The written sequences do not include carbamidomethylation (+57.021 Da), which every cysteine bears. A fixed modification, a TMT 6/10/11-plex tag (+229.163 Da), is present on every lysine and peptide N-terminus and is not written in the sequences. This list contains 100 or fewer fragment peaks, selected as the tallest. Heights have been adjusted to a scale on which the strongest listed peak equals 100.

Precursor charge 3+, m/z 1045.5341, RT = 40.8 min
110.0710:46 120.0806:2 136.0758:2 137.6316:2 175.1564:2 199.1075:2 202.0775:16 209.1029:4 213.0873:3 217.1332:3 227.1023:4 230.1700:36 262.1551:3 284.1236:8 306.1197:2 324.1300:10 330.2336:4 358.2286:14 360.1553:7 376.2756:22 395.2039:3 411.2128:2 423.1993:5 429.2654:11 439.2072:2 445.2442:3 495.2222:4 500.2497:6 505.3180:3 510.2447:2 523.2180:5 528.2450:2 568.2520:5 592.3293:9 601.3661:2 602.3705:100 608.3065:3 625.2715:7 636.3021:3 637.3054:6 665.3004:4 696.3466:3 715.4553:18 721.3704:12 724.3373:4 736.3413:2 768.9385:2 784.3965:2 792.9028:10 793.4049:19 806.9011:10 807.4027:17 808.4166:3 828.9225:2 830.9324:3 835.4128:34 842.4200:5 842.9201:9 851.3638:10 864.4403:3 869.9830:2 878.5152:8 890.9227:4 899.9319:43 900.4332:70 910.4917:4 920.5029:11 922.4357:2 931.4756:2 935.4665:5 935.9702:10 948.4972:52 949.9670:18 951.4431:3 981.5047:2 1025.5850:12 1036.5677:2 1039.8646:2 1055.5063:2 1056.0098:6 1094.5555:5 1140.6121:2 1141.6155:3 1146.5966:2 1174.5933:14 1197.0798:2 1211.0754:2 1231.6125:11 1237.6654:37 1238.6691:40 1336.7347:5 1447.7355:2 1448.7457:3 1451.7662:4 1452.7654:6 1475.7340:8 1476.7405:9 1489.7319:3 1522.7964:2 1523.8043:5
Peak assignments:
  602.3705 y3+
  900.4332 b14++ 13C
  948.4972 b6+
  110.0710 imm(H)
  899.9319 b14++
  1238.6691 y8+ 13C
  1237.6654 y8+
  230.1700 intact tag
  835.4128 b5+
  376.2756 y1+
  715.4553 y4+
  807.4027 b12++ 13C
  358.2286 b1+
  1174.5933 b8+
  1025.5850 y6+
  721.3704 b4+
  1231.6125 b9+
  920.5029 a6+
  429.2654 b2+
  324.1300 HAD internal
  806.9011 b12++
  592.3293 b3+
  1476.7405 b11+ 13C
  842.9201 b13++ 13C
  284.1236 PEG internal
  878.5152 y5+
  1475.7340 b11+
  360.1553 PDF internal
  1452.7654 y10+ 13C
  523.2180 PDFY internal
  568.2520 PFHAD internal
  1336.7347 y9+
  842.4200 b13++
  423.1993 HADV internal
  227.1023 PE internal
  330.2336 a1+
  890.9227 b14-H2O++
  209.1029 HA internal
  665.3004 PEGPFH internal
  1451.7662 y10+
  1141.6155 y7+ 13C
  1448.7457 a11+ 13C
  213.0873 PD internal
  636.3021 PDFYL internal
  505.3180 y2+
  1140.6121 y7+
  1146.5966 a8+
  1447.7355 a11+
  1522.7964 y11+
  120.0806 imm(F)
  528.2450 PEGPF internal
  136.0758 imm(Y)
  931.4756 b6-NH3+
  1055.5063 b17++
  1039.8646 parent-NH3+++
  199.1075 PE-CO internal
  439.2072 GPFH internal
Candidates:
#1 QAYENLPEGPFHADVPDFYLPEK (prob. 99%)
Modifications: only the fixed ones
Calculated mass: 3133.5802 Da
Error: +0.1 ppm
Intensity explained: 80%

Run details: Species sampled: Chryseobacterium sp. P567. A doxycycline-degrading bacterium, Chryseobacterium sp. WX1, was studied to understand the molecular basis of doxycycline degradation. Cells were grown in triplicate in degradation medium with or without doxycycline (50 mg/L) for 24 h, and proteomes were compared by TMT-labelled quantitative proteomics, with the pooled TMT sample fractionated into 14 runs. The protease used was trypsin. The fragmentation method was HCD, and the measurements were made on Orbitrap Exploris 480.